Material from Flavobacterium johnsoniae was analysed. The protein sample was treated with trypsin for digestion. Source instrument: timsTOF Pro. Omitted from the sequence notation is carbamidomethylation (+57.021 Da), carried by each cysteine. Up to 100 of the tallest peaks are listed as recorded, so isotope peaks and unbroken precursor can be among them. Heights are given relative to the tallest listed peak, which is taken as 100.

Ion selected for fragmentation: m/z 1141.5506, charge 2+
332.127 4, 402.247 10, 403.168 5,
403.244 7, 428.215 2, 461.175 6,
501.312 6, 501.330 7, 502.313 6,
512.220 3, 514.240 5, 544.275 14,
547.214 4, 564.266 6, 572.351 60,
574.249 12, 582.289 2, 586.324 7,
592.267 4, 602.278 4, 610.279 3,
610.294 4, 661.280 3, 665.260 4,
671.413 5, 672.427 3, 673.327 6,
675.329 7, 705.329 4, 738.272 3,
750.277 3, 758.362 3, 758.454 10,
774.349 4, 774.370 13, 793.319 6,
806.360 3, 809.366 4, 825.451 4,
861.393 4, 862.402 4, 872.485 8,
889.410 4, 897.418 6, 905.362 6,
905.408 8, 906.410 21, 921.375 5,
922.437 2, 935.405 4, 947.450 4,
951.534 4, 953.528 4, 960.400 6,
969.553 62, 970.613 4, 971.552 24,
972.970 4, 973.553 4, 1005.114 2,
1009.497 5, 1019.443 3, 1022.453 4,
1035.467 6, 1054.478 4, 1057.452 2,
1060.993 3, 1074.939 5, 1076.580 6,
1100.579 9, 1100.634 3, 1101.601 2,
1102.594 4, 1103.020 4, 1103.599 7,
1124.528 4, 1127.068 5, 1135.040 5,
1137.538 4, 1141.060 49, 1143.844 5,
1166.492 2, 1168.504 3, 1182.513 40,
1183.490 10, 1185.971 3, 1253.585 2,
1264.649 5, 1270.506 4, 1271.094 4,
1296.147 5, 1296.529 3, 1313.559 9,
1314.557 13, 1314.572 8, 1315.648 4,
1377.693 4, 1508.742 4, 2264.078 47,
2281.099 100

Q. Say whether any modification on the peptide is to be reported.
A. Negative.

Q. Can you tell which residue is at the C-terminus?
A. R, arginine.

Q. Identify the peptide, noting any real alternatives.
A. VIEMAETMNYMPNSVAVNLR
Chance of being right: 0.99

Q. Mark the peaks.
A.
mz,ion
402.25,y3 +NLR
501.31,y4 +V
572.35,y5 +A
671.41,y6 +V
758.45,y7 +S
872.49,y8 +N
969.55,y9 +P
1100.58,y10 +M
1377.69,y12 +NY
1508.74,y13 +M
1035.47,y18^2+
544.28,b5
673.33,b6 +E
774.37,b7 +T
905.41,b8 +M
1019.44,b9 +N
1182.51,b10 +Y
1313.56,b11 +M
951.53,y9-H2O
861.39,y15-NH3^2+
1296.53,b11-NH3
332.13,int EMA
1314.56,b11 M+1
1314.57,b11 M+1